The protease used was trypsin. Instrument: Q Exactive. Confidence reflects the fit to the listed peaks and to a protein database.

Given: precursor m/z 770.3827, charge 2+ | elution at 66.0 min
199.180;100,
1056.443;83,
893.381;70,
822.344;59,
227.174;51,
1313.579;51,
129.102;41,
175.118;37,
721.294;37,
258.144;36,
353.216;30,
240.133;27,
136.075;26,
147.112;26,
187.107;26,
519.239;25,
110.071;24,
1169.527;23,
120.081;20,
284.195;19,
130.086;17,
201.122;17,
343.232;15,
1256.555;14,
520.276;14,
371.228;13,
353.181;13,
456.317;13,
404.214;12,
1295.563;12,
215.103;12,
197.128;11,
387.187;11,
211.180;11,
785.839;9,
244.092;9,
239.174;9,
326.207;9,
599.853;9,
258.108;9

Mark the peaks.
147.112 is y1+ +K; 404.214 is y3+ +QE; 519.239 is y4+ +D; 721.294 is y6+ +SD; 822.344 is y7+ +T; 893.381 is y8+ +A; 1056.443 is y9+ +Y; 1169.527 is y10+ +L; 1256.555 is y11+ +S; 1313.579 is y12+ +G; 227.174 is b2+ +IL; 284.195 is b3+ +G; 371.228 is b4+ +S; 129.102 is y1-H2O+; 130.086 is y1-NH3+; 258.144 is y2-H2O+; 387.187 is y3-NH3+; 1295.563 is y12-H2O+; 353.216 is b4-H2O+; 199.180 is a2+; 343.232 is a4+; 201.122 is internal SL; 244.092 is internal DQ; 258.108 is internal QE; 136.075 is imm. Y

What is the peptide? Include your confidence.
- ILGSLYATSDDQEK: 99%

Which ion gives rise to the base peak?
m/z 199.180 = a2+; the first 2 residues (IL), charge 1+, minus CO.